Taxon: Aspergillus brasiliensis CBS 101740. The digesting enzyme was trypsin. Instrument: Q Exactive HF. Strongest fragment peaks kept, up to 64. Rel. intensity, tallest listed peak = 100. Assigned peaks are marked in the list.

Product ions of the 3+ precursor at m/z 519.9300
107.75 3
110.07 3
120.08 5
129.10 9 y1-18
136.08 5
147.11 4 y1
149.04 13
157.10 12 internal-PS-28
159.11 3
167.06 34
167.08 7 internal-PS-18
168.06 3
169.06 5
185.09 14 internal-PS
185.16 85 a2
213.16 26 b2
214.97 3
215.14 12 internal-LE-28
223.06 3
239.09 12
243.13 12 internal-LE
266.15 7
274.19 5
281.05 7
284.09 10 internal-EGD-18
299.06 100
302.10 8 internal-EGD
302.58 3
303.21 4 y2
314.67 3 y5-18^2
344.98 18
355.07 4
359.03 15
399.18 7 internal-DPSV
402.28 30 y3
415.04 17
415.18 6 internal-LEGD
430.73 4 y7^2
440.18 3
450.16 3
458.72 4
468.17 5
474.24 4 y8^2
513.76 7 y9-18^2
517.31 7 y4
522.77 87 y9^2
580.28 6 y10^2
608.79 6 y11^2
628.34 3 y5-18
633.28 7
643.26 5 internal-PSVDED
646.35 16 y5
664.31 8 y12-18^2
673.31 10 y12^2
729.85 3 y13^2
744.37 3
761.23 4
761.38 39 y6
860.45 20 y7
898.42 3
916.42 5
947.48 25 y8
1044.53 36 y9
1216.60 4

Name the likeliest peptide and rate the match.
1) VLEGDPSVDEDVRK: 99%

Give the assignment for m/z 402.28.
What appears at m/z 402.28 is y3, namely the last 3 residues (VRK), charge 1+.

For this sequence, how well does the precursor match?
Theoretical m/z 519.9300; mass error 0.0 ppm.